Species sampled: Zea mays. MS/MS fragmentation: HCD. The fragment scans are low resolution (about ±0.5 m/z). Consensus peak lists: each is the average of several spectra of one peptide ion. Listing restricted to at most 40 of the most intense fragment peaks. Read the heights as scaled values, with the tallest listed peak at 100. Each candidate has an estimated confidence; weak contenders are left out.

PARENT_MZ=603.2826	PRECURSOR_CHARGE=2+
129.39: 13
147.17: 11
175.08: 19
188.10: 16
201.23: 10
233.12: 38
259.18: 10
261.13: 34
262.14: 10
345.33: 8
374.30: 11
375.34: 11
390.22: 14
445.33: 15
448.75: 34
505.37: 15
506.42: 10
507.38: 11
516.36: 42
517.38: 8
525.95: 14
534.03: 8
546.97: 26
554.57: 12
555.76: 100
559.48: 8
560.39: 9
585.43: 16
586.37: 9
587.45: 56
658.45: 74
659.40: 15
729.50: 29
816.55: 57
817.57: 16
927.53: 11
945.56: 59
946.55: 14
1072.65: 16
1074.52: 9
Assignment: MEESAAAAAAQR
Estimated confidence: almost certain
Competing matches: none close
Modified residues: none
Molecular formula: C47H80N16O19S
Theoretical neutral mass: 1204.5506 Da
Intensity explained: 58%
Annotation:
- 175.08: y1
- 374.30: y3
- 445.33: y4
- 516.36: y5
- 587.45: y6
- 658.45: y7
- 729.50: y8
- 816.55: y9
- 945.56: y10
- 1074.52: y11
- 261.13: b2
- 390.22: b3
- 927.53: y10-H2O
- 233.12: a2
- 517.38: y5 M+1
- 659.40: y7 M+1
- 817.57: y9 M+1
- 946.55: y10 M+1